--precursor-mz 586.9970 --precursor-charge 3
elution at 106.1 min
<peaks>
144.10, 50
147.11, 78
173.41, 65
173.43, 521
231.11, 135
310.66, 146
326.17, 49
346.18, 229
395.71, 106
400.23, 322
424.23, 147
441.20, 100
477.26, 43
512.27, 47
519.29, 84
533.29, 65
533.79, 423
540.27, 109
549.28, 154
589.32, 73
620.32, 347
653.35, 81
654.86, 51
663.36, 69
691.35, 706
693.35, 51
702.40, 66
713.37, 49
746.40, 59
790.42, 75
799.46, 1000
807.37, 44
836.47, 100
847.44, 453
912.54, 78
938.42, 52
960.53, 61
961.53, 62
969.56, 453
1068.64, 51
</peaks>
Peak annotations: 147.11 is y1 | 589.32 is y5 | 702.40 is y6 | 799.46 is y7 | 400.23 is y7++ | 912.54 is y8 | 969.56 is y9 | 1068.64 is y10 | 549.28 is b6 | 620.32 is b7 | 310.66 is b7++ | 691.35 is b8 | 346.18 is b8++ | 790.42 is b9 | 395.71 is b9++ | 847.44 is b10 | 424.23 is b10++ | 960.53 is b11 | 663.36 is a8 | 326.17 is internal-PLD | 441.20 is internal-PLDD | 540.27 is internal-PLDDV | 653.35 is internal-PLDDVL | 961.53 is b11 iso1
Ranking:
#1 HVSPAGAAVGLPLDDVLK, probability 99%
Chemical formula: C79H131N21O24
Precursor mass error: +0.9 ppm
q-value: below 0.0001
Source protein: Phosphoribosylaminoimidazolecarboxamide formyltransferase (WMQ36_25980, A0ABV1DDF9)
Precursor neutral mass: 1757.969 Da
Residues whose order the peaks leave open: H1-G6, D14-L17

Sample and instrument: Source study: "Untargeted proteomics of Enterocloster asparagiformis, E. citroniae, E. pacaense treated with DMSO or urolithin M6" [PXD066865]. The sample: material: cell lysate; treatment: vehicle (DMSO); time: 4 h. Cleaved with trypsin. Acquisition instrument: Orbitrap Fusion.